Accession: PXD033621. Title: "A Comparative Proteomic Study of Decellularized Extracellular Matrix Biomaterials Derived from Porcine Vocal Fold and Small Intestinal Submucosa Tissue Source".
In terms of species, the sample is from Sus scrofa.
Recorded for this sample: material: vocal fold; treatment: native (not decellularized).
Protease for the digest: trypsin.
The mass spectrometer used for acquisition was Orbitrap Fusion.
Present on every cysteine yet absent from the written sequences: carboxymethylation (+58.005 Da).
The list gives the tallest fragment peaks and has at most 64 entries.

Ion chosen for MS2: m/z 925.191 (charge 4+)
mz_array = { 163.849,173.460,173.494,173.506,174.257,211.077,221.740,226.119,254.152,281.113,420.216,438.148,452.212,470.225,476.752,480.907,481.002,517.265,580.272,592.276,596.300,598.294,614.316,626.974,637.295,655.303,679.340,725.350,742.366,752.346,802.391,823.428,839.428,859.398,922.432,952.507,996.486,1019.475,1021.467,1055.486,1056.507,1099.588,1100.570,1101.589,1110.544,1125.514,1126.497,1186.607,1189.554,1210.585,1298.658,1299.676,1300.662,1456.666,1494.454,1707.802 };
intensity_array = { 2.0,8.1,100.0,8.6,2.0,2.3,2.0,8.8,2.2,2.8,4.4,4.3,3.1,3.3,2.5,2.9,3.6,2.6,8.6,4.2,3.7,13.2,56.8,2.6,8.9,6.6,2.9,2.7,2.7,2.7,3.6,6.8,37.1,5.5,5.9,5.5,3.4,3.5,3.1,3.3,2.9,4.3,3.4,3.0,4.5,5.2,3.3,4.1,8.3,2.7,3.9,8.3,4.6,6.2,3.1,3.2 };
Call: TGDAGPVGPP(ox)GPP(ox)GPP(ox)GPPGPPSGGFDFSFLPQPP(ox)QEK
P(correct): 0.30
Ions assigned: 226.119 int. PQ; 254.152 int. GPV; 420.216 y(7)^2; 476.752 y(8)^2; 517.265 y(4); 580.272 b(7)-H2O; 596.300 y(5)-H2O; 598.294 b(7); 614.316 y(5); 637.295 b(8)-H2O; 655.303 b(8); 725.350 y(6)-NH3; 742.366 y(6); 752.346 b(9); 839.428 y(7); 922.432 b(11); 952.507 y(8); 1019.475 b(12); 1099.588 y(9); 1186.607 y(10); 1189.554 b(14); 1456.666 b(17); 1707.802 b(20)